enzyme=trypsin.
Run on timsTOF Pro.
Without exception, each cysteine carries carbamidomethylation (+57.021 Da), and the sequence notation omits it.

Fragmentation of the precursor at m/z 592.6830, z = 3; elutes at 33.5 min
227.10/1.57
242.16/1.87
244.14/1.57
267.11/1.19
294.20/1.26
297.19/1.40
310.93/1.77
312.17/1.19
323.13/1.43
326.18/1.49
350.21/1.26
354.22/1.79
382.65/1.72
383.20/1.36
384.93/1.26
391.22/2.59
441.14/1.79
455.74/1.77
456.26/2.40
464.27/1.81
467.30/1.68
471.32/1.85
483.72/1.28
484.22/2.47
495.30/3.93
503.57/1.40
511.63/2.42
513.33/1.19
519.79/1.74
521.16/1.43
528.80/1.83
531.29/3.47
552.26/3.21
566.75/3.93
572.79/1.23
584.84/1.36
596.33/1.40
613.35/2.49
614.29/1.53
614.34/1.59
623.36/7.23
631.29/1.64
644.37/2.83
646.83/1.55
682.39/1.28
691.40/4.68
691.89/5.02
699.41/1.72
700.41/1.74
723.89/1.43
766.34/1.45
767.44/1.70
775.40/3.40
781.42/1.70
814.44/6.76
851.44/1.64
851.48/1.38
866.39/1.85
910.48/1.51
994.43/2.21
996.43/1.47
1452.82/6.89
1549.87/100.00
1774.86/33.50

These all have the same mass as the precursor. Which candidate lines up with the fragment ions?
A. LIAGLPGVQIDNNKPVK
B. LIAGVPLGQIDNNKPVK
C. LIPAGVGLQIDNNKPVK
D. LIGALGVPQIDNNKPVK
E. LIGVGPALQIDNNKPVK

C, sequence LIPAGVGLQIDNNKPVK.

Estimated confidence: 99%
Annotation: 350.21 = y6 2+; 464.27 = y8 2+; 471.32 = y4; 495.30 = PAGVGL internal; 519.79 = y9-NH3 2+; 584.84 = y10 2+; 613.35 = y11 2+; 682.39 = y6-NH3; 691.40 = y13 2+; 699.41 = y6; 814.44 = y7; 1452.82 = y14; 1549.87 = y15
Looks chimeric with: RPDDFYAEHLLQDR [z=3] - 484.22 = b4; 531.29 = y4; 631.29 = b5; 644.37 = y5; 910.48 = y7; 994.43 = b8